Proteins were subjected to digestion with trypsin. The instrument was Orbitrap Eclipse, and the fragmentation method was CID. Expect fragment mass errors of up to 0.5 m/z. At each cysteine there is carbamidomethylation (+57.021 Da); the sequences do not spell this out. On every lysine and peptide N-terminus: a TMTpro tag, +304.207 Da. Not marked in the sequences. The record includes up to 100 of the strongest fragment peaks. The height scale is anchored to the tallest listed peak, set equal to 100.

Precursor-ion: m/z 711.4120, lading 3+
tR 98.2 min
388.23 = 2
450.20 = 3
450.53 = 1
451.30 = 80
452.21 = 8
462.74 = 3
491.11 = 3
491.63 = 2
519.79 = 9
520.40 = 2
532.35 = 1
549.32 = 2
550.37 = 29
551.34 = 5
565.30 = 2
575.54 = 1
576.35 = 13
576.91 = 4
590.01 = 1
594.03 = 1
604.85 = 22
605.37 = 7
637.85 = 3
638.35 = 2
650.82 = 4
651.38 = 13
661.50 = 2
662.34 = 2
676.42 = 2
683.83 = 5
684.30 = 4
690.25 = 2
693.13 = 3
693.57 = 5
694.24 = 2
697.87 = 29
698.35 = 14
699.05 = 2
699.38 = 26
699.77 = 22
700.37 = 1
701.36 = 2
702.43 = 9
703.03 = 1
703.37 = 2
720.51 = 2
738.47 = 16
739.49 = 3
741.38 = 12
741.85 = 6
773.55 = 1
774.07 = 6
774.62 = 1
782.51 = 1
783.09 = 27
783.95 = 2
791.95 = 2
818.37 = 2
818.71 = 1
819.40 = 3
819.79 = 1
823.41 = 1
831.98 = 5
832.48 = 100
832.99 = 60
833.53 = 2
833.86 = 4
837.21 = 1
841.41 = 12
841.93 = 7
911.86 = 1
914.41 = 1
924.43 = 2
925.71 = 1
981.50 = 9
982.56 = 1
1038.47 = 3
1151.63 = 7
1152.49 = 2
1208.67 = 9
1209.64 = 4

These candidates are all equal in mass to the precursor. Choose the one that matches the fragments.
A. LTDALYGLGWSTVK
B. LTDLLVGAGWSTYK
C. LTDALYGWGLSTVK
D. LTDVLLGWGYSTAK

LTDALYGLGWSTVK, option A. Ion matches (b and y): 14 for A, 3 for B, 10 for C and 3 for D.

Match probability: 0.99
Marked peaks: y(1) (451.30); y(2) (550.37); y(3) (651.38); y(4) (738.47); y(5)++ (462.74); b(5) (818.37); b(7) (1038.47); b(7)++ (519.79); b(9) (1208.67); b(9)++ (604.85); b(10)++ (697.87); b(13)++ (841.41); b(12)-H2O++ (783.09); b(13)-H2O++ (832.48); y(8)++ or b(8)++ (576.35); y(6) or b(6) (981.50); y(1) 13C (452.21); y(2) 13C (551.34); y(4) 13C (739.49); b(9) 13C (1209.64)